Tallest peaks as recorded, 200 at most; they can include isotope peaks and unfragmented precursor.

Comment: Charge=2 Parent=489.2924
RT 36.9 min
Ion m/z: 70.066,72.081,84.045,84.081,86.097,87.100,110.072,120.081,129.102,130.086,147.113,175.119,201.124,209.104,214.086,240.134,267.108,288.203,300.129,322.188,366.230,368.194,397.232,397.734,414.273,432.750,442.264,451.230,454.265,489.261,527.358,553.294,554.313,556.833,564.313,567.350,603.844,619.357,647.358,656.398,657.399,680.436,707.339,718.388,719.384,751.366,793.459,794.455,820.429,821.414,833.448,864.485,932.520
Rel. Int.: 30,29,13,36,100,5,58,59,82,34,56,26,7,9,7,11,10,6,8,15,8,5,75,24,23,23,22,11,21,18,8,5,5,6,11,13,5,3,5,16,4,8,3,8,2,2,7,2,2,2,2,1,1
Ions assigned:
147.113: y1 +K
414.273: y4 +PGI
527.358: y5 +L
656.398: y6 +E
793.459: y7 +H
397.232: y7++
432.750: y8++ +A
322.188: b3 +LAH
451.230: b4 +E
564.313: b5 +L
718.388: b7 +PG
129.102: y1-H2O
130.086: y1-NH3
209.104: internal AH
267.108: internal HE
70.066: imm. P
84.045: imm. E-H2O
84.081: imm. K-NH3
86.097: imm. L/I
110.072: imm. H
87.100: imm. L/I isotope
397.734: y7++ isotope
657.399: y6 isotope
Candidate: LAHELPGIK 99%
Modifications: none | Calculated monoisotopic mass: 976.5706 Da | Precursor mass error: -0.3 ppm | Intensity explained: 69% | Cleavages seen: 7 of 8 | Protein: Deoxynucleotidyltransferase terminal-interacting protein 1 (Dnttip1, Q99LB0) | Location: 139-147 | Measured neutral mass: 976.570 Da

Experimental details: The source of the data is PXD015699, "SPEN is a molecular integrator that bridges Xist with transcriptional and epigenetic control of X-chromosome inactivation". The sample under study is from Mus musculus. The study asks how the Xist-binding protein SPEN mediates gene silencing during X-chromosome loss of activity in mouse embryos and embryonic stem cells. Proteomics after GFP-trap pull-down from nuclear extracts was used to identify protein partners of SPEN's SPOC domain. Recorded for this sample: material: nuclear extract; extract: GFP-trap immunoprecipitate. The proteins had been digested by trypsin. Instrument used: Q Exactive HF-X. Fragmentation used: HCD.